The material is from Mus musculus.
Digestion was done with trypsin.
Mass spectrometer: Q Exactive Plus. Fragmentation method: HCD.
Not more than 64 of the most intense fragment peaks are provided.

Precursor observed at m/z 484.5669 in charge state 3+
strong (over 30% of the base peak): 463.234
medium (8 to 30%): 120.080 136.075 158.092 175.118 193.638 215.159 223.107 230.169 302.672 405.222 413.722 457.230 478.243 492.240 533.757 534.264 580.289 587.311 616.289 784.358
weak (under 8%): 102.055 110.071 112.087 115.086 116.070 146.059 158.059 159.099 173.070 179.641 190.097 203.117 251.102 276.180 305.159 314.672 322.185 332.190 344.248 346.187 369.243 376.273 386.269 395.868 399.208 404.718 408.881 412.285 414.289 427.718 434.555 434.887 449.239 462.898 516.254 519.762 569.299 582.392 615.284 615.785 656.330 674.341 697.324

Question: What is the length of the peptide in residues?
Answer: The peptide has 8 residues.

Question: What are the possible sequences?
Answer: {"[TMT6plex]-RW[Dioxidation]SYEM[Oxidation]FR": "probable, 90%"}

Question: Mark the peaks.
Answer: 102.055: imm. E; 112.087: imm. R-NH3; 120.080: imm. F; 136.075: imm. Y; 158.092: y1-NH3; 175.118: y1; 193.638: b1 2+; 230.169: cleaved tag; 302.672: b2 2+; 305.159: y2-NH3; 322.185: y2; 346.187: b3 2+; 386.269: b1; 405.222: y3-CH4SO; 427.718: b4 2+; 463.234: precursor-CH4SO 3+; 492.240: b5 2+; 534.264: y4-CH4SO; 587.311: b2-NH3; 674.341: b3-NH3; 697.324: y5-CH4SO; 784.358: y6-CH4SO

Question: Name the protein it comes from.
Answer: Acetyl-CoA carboxylase 1 (Acaca, Q5SWU9), residues 138 to 145.

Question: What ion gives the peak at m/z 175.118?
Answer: m/z 175.118 is due to y1, that is, the last residue (R), charge 1+.

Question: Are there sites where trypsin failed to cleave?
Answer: 1, located after R1.